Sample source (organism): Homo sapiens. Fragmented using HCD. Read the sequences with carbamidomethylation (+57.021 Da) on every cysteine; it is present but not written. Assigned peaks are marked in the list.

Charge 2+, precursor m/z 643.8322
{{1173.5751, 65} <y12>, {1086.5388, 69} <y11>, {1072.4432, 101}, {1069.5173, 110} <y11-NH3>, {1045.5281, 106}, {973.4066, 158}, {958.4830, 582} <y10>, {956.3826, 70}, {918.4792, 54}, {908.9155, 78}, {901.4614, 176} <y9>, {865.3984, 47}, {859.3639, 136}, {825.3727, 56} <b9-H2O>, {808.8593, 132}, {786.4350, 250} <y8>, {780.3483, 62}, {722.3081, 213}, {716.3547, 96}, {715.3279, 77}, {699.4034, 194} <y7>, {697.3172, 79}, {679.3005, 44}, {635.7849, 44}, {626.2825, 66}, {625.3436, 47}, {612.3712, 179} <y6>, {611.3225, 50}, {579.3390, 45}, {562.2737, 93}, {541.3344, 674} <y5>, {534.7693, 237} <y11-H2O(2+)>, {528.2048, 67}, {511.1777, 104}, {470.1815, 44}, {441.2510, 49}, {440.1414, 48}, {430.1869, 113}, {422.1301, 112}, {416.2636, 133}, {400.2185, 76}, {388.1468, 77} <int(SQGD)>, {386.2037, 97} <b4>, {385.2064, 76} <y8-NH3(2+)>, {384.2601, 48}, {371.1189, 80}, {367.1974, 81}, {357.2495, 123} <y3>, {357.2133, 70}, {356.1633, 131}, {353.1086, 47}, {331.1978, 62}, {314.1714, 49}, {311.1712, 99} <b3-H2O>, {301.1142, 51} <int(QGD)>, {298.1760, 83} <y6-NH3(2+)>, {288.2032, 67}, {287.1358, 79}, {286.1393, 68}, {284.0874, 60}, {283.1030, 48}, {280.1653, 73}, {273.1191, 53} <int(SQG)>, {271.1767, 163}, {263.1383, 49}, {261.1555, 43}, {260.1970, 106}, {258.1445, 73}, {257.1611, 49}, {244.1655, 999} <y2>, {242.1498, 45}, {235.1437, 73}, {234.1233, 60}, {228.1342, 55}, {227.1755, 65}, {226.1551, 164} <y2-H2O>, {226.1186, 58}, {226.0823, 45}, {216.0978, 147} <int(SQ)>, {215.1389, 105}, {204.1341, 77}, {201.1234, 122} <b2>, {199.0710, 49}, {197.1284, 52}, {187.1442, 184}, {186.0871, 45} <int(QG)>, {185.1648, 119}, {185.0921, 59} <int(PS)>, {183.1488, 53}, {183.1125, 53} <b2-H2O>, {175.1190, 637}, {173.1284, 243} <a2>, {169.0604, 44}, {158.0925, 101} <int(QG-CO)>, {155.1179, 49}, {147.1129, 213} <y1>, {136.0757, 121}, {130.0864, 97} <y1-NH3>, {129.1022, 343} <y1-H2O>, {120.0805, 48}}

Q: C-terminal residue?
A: It is lysine (K).

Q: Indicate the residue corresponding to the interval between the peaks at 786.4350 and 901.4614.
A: A residue mass of 115.0269, that of aspartate (D), matches the observed gap of 115.0264.

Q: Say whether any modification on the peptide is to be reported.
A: No, nothing to report.

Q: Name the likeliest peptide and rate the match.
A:
1) LSQGDSSAPSLPK (0.99)

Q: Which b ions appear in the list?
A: b2 and b4.

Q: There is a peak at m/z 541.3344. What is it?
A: Ion: y5. m/z: 541.3344. Corresponds to the last 5 residues (PSLPK), charge 1+.

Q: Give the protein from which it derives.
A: CREB-binding protein (CREBBP, Q92793), residues 123 to 135.

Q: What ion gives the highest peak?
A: The ion observed at m/z 244.1655 is y2. It represents the last 2 residues (PK), charge 1+.